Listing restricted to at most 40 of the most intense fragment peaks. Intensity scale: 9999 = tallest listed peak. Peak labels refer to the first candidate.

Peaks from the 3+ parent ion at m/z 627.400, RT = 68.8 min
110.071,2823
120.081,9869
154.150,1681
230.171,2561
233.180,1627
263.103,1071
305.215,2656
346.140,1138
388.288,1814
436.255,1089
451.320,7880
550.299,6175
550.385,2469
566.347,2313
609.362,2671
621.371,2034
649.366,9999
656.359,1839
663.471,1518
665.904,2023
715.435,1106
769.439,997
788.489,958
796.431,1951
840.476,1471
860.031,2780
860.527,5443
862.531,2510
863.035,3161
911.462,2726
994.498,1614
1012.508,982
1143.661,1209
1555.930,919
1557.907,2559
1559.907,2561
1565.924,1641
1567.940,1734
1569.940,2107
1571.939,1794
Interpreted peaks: 451.320 (y1), 550.385 (y2), 663.471 (y3), 1143.661 (y7), 609.362 (b5^2), 665.904 (b6^2), 715.435 (b7^2), 120.081 (Imm-F), 305.215 (whole tag)
Candidate sequences:
* (+304.21)-K(+304.21)FGFELVK(+304.21), probability 0.99
Cleavages seen: 4 of 7; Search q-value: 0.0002; Protein match: RRP12-like protein (RRP12, Q5JTH9); Protein positions: 1014-1021; Neutral mass: 1879.178 Da

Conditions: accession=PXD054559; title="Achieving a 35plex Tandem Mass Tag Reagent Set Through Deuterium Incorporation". The material is from Homo sapiens. The sample was digested using trypsin. Note that fragmentation was by HCD.